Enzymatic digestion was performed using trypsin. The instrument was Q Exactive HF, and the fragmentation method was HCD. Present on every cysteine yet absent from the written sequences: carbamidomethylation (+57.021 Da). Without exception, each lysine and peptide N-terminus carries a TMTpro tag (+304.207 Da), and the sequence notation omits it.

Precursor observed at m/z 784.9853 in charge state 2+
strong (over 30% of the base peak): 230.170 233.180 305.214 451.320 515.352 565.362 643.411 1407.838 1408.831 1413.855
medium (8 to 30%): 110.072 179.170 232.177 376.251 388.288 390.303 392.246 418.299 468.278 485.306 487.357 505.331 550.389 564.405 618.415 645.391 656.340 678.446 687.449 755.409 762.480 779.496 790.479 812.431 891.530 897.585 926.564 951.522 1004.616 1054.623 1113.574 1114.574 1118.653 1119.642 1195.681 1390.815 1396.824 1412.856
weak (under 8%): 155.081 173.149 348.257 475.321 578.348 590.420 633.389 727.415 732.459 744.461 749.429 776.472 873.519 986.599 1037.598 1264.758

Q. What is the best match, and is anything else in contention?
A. PIQFTLNK
Certainty: 99%

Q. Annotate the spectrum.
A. 305.21 (whole tag) | 451.32 (y1) | 487.36 (a2) | 515.35 (b2) | 565.36 (y2) | 643.41 (b3) | 678.45 (y3) | 762.48 (a4) | 776.47 (parent-NH3 2+) | 779.50 (y4) | 790.48 (b4) | 873.52 (b5-H2O) | 891.53 (b5) | 926.56 (y5) | 986.60 (b6-H2O) | 1004.62 (b6) | 1037.60 (y6-NH3) | 1054.62 (y6) | 1118.65 (b7)

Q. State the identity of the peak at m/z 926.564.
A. The identity of the m/z 926.564 peak is y5: the last 5 residues (FTLNK), charge 1+.

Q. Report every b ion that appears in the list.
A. b2, b3, b4, b5, b6 and b7.

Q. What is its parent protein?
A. Ribonucleoside-diphosphate reductase large subunit (RRM1, P23921), residues 747 to 754.